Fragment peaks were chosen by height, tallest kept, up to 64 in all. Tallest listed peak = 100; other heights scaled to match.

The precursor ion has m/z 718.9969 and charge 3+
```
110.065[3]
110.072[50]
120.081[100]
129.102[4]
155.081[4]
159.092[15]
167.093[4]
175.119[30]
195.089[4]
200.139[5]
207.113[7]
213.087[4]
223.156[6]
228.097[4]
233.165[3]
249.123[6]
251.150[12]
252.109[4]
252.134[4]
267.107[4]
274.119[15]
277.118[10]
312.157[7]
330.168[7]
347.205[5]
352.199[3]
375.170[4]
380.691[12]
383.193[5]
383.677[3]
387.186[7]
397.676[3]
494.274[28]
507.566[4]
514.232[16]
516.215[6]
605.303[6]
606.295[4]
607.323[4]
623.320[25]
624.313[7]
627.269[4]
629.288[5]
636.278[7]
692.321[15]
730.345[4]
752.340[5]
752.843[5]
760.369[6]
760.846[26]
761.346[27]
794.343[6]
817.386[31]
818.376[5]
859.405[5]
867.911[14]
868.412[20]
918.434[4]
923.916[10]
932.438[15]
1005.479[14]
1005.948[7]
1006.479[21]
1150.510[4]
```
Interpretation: GSFETIHIQDSTGHEFATR plus a sodium ion in place of a proton (+21.982 Da), site not determined [0.90]
Observed mass: 2153.969 Da
Matched peaks: Imm-H = 110.07, Imm-F = 120.08, int. GH-CO = 167.09, y1 = 175.12, int. GH = 195.09, int. IH-CO = 223.16, int. FE-CO = 249.12, int. IH = 251.15, int. HE = 267.11, b3-H2O = 274.12, int. FE = 277.12, y5++ = 312.16, y3 = 347.21, int. TIH = 352.20, y6++ = 380.69, y4 = 494.27, int. HIQD[+21.9819] = 516.22, y5-H2O = 605.30, y5-NH3 = 606.30, y5 = 623.32, y11-NH3++ = 627.27, y12++ = 692.32, y13-NH3++ = 752.34, y13-NH3++ iso1 = 752.84, y6 = 760.37, y13++ = 760.85, y13++ iso1 = 761.35, y7 = 817.39, y15-NH3++ = 859.41, y15++ = 867.91, y15++ iso1 = 868.41, y8 = 918.43, y16-NH3++ = 923.92, y16++ = 932.44, y9 = 1005.48, b10 = 1150.51

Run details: The analysed material came from Arabidopsis thaliana. Digested with trypsin. Which fragmentation method? HCD.